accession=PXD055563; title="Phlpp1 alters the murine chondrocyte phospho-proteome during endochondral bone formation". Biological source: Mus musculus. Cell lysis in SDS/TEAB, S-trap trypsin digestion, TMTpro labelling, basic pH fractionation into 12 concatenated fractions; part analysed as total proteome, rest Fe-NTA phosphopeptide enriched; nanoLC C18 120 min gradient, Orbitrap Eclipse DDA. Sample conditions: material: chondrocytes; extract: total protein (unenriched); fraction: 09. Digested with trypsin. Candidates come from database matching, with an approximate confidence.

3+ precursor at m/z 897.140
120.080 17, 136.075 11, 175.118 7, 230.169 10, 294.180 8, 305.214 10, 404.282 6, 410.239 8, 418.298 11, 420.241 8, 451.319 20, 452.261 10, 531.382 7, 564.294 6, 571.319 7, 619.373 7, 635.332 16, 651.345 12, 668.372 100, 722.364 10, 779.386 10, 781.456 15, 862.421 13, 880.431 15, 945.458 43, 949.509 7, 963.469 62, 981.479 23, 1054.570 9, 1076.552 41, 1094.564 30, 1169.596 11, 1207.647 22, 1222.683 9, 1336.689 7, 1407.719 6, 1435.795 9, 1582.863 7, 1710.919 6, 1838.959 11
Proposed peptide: (tmtpro)-DGSASGTTLLEALDC(cam)ILPPTRPT
P(correct): 99%
Intensity explained: 68%
Bonds covered: 16 of 22
Protein match: Elongation factor 1-alpha 1 (Eef1a1, P10126)
Position in protein: 220-242
Species: Mus musculus
Observed mass: 2688.398 Da
Peptide ends: one end was not made by the enzyme
Residues whose order the peaks leave open: G2-S3, C15-I16, P19-T23
Fragment annotation: intact tag 305.21, b1 420.24, int(PPTR) 452.26, b3 564.29, y5 571.32, b4 635.33, y6-NH3 651.35, y6 668.37, b5 722.36, b6 779.39, y7 781.46, b7-H2O 862.42, b7 880.43, b8-H2O 963.47, b8 981.48, y9 1054.57, b9-H2O 1076.55, b9 1094.56, y10 1169.60, b10 1207.65, b11 1336.69, b12 1407.72